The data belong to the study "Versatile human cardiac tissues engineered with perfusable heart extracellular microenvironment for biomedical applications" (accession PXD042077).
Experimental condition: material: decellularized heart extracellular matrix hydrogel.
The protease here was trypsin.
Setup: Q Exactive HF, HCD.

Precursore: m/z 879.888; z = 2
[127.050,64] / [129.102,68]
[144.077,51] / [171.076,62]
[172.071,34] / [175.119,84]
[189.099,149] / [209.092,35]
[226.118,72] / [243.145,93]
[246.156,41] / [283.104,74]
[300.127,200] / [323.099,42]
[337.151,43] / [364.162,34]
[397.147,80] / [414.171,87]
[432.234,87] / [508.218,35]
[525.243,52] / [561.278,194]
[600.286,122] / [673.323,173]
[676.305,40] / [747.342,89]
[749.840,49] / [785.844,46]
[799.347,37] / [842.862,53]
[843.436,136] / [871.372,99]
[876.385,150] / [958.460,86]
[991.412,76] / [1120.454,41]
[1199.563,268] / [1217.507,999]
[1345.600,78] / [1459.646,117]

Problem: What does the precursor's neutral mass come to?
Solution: 1757.761 Da, obtained as 2 × (m/z − 1.00728).

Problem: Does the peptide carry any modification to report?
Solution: Yes. Modification(s): carbamidomethylation on the N-terminus.

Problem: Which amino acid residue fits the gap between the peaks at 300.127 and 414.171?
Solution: The spacing of 114.044 matches asparagine (N), whose residue mass is 114.043.

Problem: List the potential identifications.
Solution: [+57.0215]-NQNKPEDEADEWAR
Assignment confidence: 85%

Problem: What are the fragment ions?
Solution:
144.08,a1
172.07,b1
175.12,y1
243.15,internal-NK
246.16,y2
283.10,b2-NH3
300.13,b2
397.15,b3-NH3
414.17,b3
432.23,y3
525.24,b4-NH3
561.28,y4
676.31,y5
747.34,y6
785.84,y13-NH3++
871.37,prec-NH3++
876.39,y7
991.41,y8
1120.45,y9
1217.51,y10
1345.60,y11
1459.65,y12

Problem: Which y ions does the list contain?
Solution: y1, y2, y3, y4, y5, y6, y7, y8, y9, y10, y11 and y12.

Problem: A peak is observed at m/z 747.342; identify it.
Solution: The ion at m/z 747.342 is y6, corresponding to the last 6 residues (ADEWAR), charge 1+.